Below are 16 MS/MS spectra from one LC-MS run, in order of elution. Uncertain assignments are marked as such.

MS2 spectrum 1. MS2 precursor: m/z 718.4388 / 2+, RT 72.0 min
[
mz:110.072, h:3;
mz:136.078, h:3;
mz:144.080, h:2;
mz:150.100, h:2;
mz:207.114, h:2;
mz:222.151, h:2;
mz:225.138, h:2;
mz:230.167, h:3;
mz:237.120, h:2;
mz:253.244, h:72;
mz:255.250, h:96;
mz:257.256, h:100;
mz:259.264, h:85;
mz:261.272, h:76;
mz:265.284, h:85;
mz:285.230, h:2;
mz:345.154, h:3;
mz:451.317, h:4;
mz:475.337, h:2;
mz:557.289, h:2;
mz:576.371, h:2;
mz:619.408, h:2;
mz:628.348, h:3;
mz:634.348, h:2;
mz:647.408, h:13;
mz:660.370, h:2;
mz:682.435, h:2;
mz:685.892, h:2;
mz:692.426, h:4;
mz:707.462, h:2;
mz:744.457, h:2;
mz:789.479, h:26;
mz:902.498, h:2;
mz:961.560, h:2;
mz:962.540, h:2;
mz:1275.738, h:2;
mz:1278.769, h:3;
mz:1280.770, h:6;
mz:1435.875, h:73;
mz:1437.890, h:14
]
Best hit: [TMTpro]-GLTAPPGSK[TMTpro]
Reliability: 0.75
Peak identities:
ion	m/z
y1	451.317
b3	576.371
a4	619.408
b4	647.408
y4	692.426
b5	744.457
y5	789.479
y7	961.560
parent	1435.875

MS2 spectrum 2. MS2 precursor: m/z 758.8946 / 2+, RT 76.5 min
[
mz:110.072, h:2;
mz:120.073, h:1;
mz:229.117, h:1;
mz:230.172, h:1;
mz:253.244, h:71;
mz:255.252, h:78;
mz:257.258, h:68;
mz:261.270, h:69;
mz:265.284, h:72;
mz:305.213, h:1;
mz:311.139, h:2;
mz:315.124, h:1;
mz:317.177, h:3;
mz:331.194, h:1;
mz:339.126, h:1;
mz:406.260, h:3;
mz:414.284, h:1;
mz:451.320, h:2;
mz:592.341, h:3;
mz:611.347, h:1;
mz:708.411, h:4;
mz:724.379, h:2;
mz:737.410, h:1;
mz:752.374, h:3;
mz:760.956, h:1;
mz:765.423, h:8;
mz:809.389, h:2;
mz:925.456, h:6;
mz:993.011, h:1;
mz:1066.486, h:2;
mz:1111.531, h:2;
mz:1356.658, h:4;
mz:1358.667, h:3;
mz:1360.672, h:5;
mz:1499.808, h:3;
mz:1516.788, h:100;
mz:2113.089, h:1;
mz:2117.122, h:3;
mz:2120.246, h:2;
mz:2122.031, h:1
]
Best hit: [TMTpro]-TWC[Carbamidomethyl]GPC[Carbamidomethyl]K[TMTpro]
Reliability: 0.90
Chemical formula: C54[13C]14H107N13[15N]4O17S2 | Error: -5.1 ppm | Specificity: one end was not made by the enzyme | Order not fixed by the main ion series: none
Peak identities:
ion	m/z
cleaved tag	305.213
b1	406.260
y1	451.320
b2	592.341
y2	611.347
y3	708.411
a3	724.379
b3	752.374
y4	765.423
b4	809.389
y5	925.456
b6	1066.486
y6	1111.531
parent	1516.788

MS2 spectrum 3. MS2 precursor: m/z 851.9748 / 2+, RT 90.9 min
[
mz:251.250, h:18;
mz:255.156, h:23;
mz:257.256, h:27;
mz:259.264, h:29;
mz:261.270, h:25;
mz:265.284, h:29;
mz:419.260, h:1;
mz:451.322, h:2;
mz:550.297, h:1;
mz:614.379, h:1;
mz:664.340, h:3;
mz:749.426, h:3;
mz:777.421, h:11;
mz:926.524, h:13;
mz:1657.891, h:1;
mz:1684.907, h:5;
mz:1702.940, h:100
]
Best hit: [TMTpro]-NMGGIPTNYK[TMTpro]
Reliability: 0.90
Chemical formula: C63[13C]14H125N15[15N]4O21S | Error: -1.1 ppm | Specificity: one end was not made by the enzyme | Order not fixed by the main ion series: P6-N8
Peak identities:
ion	m/z
b1	419.260
y1	451.322
b2	550.297
y2	614.379
b4	664.340
a5	749.426
b5	777.421
y5	926.524
parent	1702.940

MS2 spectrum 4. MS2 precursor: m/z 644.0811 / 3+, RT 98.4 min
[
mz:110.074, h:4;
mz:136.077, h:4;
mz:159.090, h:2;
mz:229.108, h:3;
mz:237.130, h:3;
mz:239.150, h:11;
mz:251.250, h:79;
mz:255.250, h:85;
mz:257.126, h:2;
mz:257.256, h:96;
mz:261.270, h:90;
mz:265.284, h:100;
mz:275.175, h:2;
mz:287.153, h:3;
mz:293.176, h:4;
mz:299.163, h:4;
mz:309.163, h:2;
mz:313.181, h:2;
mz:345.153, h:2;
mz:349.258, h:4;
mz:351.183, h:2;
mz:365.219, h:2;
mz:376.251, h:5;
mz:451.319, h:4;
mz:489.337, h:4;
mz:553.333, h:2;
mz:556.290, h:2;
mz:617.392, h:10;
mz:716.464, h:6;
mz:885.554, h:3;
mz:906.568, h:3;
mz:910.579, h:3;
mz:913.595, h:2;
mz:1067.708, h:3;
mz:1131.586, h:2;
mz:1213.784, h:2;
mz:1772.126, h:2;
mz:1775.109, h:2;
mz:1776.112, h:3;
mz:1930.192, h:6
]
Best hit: [TMTpro]-ALQVFPSK[TMTpro]K[TMTpro]
Reliability: 0.90
Chemical formula: C72[13C]21H155N15[15N]6O21 | Error: -0.9 ppm | Protein: Pre-mRNA-processing factor 6 (LOC100767706, A0A8C2MW44) | Location: 566-574 | Specificity: one end was not made by the enzyme | Order not fixed by the main ion series: P6-K8
Peak identities:
ion	m/z
b1	376.251
y1	451.319
b2	489.337
b3	617.392
b4	716.464
y4	1067.708

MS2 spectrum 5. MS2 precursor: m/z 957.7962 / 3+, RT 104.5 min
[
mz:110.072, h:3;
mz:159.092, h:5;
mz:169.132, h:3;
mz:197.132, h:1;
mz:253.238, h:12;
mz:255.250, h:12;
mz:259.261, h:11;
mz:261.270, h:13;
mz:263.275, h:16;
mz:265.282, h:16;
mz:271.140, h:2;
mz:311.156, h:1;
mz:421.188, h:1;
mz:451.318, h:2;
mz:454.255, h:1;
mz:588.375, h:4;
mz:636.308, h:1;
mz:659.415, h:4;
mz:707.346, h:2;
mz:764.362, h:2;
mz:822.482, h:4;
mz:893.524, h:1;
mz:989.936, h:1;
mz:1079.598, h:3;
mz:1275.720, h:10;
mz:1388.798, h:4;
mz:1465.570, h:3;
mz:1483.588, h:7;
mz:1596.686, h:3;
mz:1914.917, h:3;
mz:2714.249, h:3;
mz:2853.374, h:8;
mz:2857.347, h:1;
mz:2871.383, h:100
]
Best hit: [TMTpro]-C[Carbamidomethyl]GNAGSC[Carbamidomethyl]EGGNDLPVWAYAHK[TMTpro]
Reliability: 0.99
Chemical formula: C111[13C]14H189N31[15N]4O38S2 | Error: -2.0 ppm | Protein: Cathepsin Z (ctsz, Q9EPP7) | Location: 128-148 | Specificity: one end was not made by the enzyme | Order not fixed by the main ion series: C1-N3, S6-D12, P14-V15
Peak identities:
ion	m/z
imm. H	110.072
imm. W	159.092
int(WAY)	421.188
y1	451.318
y2	588.375
b3	636.308
y3	659.415
b4	707.346
b5	764.362
y4	822.482
y5	893.524
y6	1079.598
y8	1275.720
y9	1388.798
b12-H2O	1465.570
b12	1483.588
b13	1596.686
parent	2871.383

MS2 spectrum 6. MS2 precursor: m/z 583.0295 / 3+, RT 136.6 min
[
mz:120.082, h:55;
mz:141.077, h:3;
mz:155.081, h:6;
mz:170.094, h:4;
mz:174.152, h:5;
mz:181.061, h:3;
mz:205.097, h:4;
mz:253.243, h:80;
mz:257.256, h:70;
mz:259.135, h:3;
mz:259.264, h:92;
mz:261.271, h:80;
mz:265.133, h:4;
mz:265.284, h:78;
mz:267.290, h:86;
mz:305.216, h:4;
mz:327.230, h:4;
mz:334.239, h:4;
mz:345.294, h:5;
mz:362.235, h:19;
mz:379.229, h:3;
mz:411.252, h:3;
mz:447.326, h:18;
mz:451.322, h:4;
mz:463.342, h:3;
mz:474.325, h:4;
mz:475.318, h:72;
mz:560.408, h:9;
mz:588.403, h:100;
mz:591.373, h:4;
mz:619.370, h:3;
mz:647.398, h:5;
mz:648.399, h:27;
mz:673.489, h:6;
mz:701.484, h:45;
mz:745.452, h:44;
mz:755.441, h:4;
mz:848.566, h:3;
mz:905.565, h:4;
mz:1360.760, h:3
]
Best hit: [TMTpro]-GILLFGPPGT[Dehydrated]GK[TMTpro]
Reliability: 0.85
Chemical formula: C71[13C]14H137N15[15N]4O19 | Error: -1.3 ppm | Order not fixed by the main ion series: T10-G11
Peak identities:
ion	m/z
imm. F	120.082
int(GP)	155.081
int(FG)	205.097
cleaved tag	305.216
a1	334.239
b1	362.235
a2	447.326
y1	451.322
b2	475.318
a3	560.408
b3	588.403
y3	591.373
y4	648.399
a4	673.489
b4	701.484
y5	745.452
b5	848.566
b6	905.565

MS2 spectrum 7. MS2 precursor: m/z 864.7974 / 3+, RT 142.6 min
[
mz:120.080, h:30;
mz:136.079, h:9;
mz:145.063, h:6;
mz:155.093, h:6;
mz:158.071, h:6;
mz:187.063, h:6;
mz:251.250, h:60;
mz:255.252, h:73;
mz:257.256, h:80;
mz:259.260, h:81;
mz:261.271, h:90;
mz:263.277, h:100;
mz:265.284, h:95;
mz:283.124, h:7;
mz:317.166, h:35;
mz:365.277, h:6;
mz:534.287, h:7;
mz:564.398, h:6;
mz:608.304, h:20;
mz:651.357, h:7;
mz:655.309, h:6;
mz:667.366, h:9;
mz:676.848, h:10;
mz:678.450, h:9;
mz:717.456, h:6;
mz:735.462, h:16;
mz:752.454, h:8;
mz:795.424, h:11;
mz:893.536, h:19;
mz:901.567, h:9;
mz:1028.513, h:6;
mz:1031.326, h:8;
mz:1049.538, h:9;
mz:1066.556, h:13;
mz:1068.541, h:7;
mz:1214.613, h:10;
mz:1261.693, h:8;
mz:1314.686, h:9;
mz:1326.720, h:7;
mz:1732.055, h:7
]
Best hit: [TMTpro]-FGSAQGSQFVEWASAGNLK[TMTpro]
Reliability: 0.90
Chemical formula: C105[13C]14H180N26[15N]4O34 | Error: +2.9 ppm | Protein: Aldehyde dehydrogenase family 16 member A1 (Aldh16a1, G3I000) | Location: 745-763 | Specificity: one end was not made by the enzyme | Order not fixed by the main ion series: F1-A4, G6-F9, V10-A13, S14-A15, L18-K19
Peak identities:
ion	m/z
imm. F	120.080
y2	564.398
b4	667.366
y3	678.450
y4-H2O	717.456
y4	735.462
b5	795.424
y6	893.536
b8-H2O	1049.538
b9	1214.613
y9-H2O	1261.693

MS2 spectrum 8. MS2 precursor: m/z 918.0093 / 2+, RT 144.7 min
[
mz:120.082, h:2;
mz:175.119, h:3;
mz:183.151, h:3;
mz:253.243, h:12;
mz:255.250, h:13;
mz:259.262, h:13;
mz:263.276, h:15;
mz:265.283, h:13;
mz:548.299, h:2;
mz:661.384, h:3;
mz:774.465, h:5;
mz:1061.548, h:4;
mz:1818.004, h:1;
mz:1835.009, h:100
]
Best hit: [TMTpro]-QDIIPFGNNPIFR
Reliability: 0.90
Chemical formula: C79[13C]7H132N20[15N]2O22 | Error: -1.2 ppm | Protein: Delta(24)-sterol reductase (Dhcr24, A0A8C2N0T1) | Location: 340-352 | Specificity: one end was not made by the enzyme | Order not fixed by the main ion series: Q1-D2, P5-F12
Peak identities:
ion	m/z
imm. F	120.082
y1	175.119
b2	548.299
b3	661.384
b4	774.465
y9	1061.548
parent	1835.009

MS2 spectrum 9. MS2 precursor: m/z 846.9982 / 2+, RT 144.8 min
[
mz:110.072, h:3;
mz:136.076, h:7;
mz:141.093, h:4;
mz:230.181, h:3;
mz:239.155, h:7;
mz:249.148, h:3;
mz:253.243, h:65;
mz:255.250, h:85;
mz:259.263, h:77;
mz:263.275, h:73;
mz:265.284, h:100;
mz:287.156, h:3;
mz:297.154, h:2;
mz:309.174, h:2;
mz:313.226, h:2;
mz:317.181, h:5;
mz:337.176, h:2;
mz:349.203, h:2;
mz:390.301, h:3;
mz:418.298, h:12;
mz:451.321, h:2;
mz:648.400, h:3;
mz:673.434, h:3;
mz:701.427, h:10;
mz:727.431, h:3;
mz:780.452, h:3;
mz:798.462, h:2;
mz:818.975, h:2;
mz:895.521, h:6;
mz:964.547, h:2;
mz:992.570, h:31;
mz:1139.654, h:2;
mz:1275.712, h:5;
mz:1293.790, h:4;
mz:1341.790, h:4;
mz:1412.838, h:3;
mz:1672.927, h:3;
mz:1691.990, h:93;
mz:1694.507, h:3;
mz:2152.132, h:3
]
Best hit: [TMTpro]-LPWPPAFEK[TMTpro]
Reliability: 0.75
Peak identities:
ion	m/z
a1	390.301
b1	418.298
y1	451.321
a3	673.434
b3	701.427
y3	727.431
y4-H2O	780.452
y4	798.462
b5	895.521
y6	992.570
y8	1275.712

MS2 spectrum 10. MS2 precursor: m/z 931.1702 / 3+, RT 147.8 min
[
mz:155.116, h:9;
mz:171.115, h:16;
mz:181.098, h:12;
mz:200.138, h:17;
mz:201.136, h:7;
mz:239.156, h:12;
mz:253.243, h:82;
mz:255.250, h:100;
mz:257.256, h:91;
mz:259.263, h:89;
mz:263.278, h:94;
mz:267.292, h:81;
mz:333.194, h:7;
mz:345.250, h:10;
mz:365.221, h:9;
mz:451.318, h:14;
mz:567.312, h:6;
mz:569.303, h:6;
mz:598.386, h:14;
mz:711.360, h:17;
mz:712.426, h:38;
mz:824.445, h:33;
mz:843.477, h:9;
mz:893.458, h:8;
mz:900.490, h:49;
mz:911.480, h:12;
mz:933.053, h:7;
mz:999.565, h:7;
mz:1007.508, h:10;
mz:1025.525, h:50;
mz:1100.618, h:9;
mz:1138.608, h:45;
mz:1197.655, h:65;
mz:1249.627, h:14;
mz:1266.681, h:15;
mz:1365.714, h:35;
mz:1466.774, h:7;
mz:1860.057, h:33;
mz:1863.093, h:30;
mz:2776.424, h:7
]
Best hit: [TMTpro]-DFGSLSNLQVTQPTVGMNFK[TMTpro]
Reliability: 0.99
Chemical formula: C112[13C]14H201N27[15N]4O37S | Error: +0.6 ppm | Specificity: one end was not made by the enzyme | Order not fixed by the main ion series: D1-F2, G3-S4
Peak identities:
ion	m/z
y1	451.318
b2	567.312
y2	598.386
b4	711.360
y3	712.426
b5	824.445
y4	843.477
b6-H2O	893.458
y5	900.490
b6	911.480
y6	999.565
b7-H2O	1007.508
b7	1025.525
y7	1100.618
b8	1138.608
y8	1197.655
b9-NH3	1249.627
b9	1266.681
b10	1365.714
b11	1466.774

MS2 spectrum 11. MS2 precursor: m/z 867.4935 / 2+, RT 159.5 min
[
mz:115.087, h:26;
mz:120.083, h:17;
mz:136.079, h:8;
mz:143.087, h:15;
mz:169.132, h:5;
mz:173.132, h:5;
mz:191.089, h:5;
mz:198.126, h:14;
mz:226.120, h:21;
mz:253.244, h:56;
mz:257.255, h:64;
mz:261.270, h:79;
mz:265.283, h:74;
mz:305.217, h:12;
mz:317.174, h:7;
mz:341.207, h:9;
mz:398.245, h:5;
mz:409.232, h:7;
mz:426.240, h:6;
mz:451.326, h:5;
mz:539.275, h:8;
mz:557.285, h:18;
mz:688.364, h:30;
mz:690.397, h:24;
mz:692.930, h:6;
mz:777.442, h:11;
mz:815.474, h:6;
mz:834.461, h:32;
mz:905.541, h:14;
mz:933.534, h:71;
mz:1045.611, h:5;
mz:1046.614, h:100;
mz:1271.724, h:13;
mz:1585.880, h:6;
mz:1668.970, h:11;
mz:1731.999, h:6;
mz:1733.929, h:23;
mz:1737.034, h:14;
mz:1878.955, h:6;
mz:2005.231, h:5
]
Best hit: [TMTpro]-NVTASGVIPQISMI
Reliability: 0.90
Chemical formula: C70[13C]7H133N17[15N]2O23S | Error: +0.4 ppm | Specificity: one end was not made by the enzyme | Order not fixed by the main ion series: N1-S5, P9-Q10, I11-I14
Peak identities:
ion	m/z
y6	688.364
b5	777.442
b6	834.461
a7	905.541
b7	933.534
b8	1046.614
b10	1271.724

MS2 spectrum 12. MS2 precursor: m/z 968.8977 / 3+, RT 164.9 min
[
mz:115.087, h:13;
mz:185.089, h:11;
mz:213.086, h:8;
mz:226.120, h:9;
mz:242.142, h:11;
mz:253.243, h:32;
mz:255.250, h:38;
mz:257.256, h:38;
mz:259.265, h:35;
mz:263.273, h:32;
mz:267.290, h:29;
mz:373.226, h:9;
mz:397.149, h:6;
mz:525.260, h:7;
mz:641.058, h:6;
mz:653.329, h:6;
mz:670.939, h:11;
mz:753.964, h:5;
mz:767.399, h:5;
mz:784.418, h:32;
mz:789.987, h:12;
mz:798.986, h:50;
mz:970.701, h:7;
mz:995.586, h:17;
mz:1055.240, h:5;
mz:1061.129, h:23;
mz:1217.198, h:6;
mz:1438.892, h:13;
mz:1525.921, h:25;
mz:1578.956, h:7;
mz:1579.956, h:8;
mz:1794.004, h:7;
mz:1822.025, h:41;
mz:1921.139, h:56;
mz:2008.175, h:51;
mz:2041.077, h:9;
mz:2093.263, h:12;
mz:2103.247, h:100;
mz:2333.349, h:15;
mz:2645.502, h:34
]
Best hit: [TMTpro]-IK[TMTpro]APSFSVSAPQVSIPDVNVQL
Reliability: 0.90
Chemical formula: C120[13C]14H220N28[15N]4O38 | Error: +3.3 ppm | Specificity: one end was not made by the enzyme | Order not fixed by the main ion series: I1-V8, P11-V13, P16-D17, V18-V20, Q21-L22
Peak identities:
ion	m/z
int(PD)	213.086
int(PQ)	226.120
int(PDVNVQ)	653.329
y7-NH3	767.399
y7	784.418
b10-H2O^2	789.987
b10^2	798.986
b14-H2O^2	995.586
b15^2	1061.129
b8	1438.892
b9	1525.921
b10-H2O	1578.956
b10-H2O iso1	1579.956
b13	1921.139
b14	2008.175
b15-H2O	2103.247
b17	2333.349
b20	2645.502

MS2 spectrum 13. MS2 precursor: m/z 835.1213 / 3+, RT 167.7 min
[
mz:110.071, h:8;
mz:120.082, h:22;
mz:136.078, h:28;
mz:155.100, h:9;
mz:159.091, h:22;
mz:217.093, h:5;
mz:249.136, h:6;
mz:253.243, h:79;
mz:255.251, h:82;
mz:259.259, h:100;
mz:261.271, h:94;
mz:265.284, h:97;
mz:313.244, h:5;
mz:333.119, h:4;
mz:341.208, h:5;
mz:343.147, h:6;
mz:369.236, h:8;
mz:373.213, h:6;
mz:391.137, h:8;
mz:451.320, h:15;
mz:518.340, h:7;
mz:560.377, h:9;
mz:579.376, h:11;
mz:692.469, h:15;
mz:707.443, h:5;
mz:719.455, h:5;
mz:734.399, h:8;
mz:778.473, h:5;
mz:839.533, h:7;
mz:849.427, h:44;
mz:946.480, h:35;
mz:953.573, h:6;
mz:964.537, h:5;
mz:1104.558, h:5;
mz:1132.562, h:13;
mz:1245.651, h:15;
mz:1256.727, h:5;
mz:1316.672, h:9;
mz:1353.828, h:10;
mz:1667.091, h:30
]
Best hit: [TMTpro]-NVSEDPWLAAYNFLQK[TMTpro]
Reliability: 0.99
Chemical formula: C104[13C]14H177N23[15N]4O32 | Error: +0.7 ppm | Protein: Phospholipase A-2-activating protein (Plaa, G3HH63) | Location: 421-436 | Specificity: one end was not made by the enzyme | Order not fixed by the main ion series: N1-E4, A10-Y11
Peak identities:
ion	m/z
imm. F	120.082
imm. Y	136.078
imm. W	159.091
y1	451.320
y2	579.376
y3	692.469
b4	734.399
y4	839.533
b5	849.427
b6	946.480
y5	953.573
a7	1104.558
b7	1132.562
b8	1245.651
b9	1316.672

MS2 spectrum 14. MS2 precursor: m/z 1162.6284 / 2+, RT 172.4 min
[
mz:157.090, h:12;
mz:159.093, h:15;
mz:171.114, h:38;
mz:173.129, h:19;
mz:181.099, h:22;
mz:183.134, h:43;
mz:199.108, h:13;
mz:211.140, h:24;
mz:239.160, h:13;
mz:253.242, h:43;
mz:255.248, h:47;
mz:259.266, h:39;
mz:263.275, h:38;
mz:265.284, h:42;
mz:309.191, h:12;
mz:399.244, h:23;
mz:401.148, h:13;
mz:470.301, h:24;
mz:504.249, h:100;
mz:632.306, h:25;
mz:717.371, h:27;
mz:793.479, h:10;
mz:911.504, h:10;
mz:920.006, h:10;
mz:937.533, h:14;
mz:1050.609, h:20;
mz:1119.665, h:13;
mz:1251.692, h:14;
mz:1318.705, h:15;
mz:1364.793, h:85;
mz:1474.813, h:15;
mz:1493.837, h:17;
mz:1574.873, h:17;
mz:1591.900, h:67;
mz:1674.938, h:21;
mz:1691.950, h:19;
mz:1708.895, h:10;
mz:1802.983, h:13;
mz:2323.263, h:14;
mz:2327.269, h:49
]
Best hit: [TMTpro]-LLDFGSLSNLQVTQPTVGM
Reliability: 0.90
Chemical formula: C97[13C]7H171N23[15N]2O32S | Error: +0.2 ppm | Specificity: one end was not made by the enzyme | Order not fixed by the main ion series: L1-F4, G5-S6, S8-N9, L10-V12, P15-M19
Peak identities:
ion	m/z
y5	504.249
y6	632.306
b4	793.479
b6	937.533
b7	1050.609
b9	1251.692
b11-H2O	1474.813
b12-NH3	1574.873
b12	1591.900
b13-H2O	1674.938
b14-H2O	1802.983

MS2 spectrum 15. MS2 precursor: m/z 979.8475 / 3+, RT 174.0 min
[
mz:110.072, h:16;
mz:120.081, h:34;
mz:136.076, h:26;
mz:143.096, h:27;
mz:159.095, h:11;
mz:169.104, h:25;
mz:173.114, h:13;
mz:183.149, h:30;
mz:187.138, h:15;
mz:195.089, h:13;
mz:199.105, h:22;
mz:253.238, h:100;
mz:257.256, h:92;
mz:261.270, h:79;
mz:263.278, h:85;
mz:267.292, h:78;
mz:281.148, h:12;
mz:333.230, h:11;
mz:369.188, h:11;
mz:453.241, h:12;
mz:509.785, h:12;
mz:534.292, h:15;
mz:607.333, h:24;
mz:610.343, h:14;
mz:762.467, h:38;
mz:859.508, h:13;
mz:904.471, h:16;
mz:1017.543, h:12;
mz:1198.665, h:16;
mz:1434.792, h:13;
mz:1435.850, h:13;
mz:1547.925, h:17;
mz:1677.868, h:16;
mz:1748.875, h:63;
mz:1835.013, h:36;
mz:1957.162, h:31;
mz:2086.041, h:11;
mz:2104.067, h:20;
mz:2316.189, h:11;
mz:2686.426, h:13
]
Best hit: [TMTpro]-SSQPEALLSMTNNALAFAPLQTLTD
Reliability: 0.45
Peak identities:
ion	m/z
imm. F	120.081
b3	607.333
b6	904.471
b7	1017.543
b13	1677.868
b14	1748.875
b23-NH3	2686.426

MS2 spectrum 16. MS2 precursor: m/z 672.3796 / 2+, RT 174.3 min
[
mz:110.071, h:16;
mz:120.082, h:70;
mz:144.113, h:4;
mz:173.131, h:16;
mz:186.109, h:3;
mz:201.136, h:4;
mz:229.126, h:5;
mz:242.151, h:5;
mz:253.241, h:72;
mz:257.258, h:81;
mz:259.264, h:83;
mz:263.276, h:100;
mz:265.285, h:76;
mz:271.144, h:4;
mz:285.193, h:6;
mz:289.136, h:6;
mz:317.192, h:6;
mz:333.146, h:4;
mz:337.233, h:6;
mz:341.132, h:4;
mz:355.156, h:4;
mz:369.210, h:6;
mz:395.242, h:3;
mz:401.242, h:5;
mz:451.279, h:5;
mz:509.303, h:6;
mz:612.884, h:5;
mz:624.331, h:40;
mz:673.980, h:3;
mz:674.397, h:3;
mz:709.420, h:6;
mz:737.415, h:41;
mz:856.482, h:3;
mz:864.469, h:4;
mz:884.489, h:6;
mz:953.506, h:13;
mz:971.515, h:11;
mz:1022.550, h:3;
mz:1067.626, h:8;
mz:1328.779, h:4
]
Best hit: [TMTpro]-FGDLFSLQL
Reliability: 0.98
Chemical formula: C58[13C]7H99N11[15N]2O17 | Error: -0.8 ppm | Protein: Cytochrome P450 (LOC100750508, G3I0F2) | Location: 68-76 | Specificity: one end was not made by the enzyme | Order not fixed by the main ion series: F1-G2, L7-L9
Peak identities:
ion	m/z
imm. F	120.082
y2-H2O	242.151
b2	509.303
b3	624.331
a4	709.420
b4	737.415
b5	884.489
b6-H2O	953.506
b6	971.515

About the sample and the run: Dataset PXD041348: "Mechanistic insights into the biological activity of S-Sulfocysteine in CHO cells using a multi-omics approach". The biological material was derived from Cricetulus griseus. Enzyme used for proteolysis: trypsin. Recorded on timsTOF Pro.